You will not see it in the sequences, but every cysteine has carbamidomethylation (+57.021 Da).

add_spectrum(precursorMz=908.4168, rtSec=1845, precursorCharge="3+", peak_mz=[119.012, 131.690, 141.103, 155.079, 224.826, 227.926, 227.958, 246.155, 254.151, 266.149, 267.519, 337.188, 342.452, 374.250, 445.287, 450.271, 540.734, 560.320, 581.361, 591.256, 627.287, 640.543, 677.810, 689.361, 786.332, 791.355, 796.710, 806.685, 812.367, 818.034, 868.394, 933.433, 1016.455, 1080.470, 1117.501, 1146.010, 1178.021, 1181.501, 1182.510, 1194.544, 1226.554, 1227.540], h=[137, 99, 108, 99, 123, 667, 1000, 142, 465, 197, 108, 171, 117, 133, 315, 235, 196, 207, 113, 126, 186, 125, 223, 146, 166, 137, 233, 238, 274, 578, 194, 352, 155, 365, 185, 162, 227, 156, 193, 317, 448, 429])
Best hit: GTLPPAALESSDSTNTTM[+15.9949]EDEDAKAR (90%)
Calculated monoisotopic mass: 2722.2239 Da
Matched intensity: 50%
Backbone bonds with an ion: 10 of 25
Protein match: calcium/calmodulin-dependent protein kinase (Camk2b, A0AAX6NYN8)
Location: 370-395
Precursor neutral mass: 2722.229 Da
Residues the ladder does not order: G1-L3, P5-T16, E19-D20, A25-R26
Peaks accounted for: 246.155 = y2; 254.151 = b3-H2O; 266.149 = int. PPA; 337.188 = int. PPAA; 374.250 = y3; 445.287 = y4; 450.271 = int. PPAAL; 540.734 = y9++; 560.320 = y5; 591.256 = y10++; 689.361 = y6; 818.034 = y23+++; 933.433 = y8; 1080.470 = y9; 1146.010 = y22-CH4SO++; 1178.021 = y22++; 1181.501 = y10; 1182.510 = y10 iso1; 1194.544 = y23-CH4SO++; 1226.554 = y23++

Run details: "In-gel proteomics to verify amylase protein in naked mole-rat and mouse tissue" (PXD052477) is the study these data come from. The study covers Mus musculus and Heterocephalus glaber. The sample: extract: in-gel tryptic digest. Digestion enzyme: trypsin. Spectra from Orbitrap Exploris 480, fragmentation method HCD.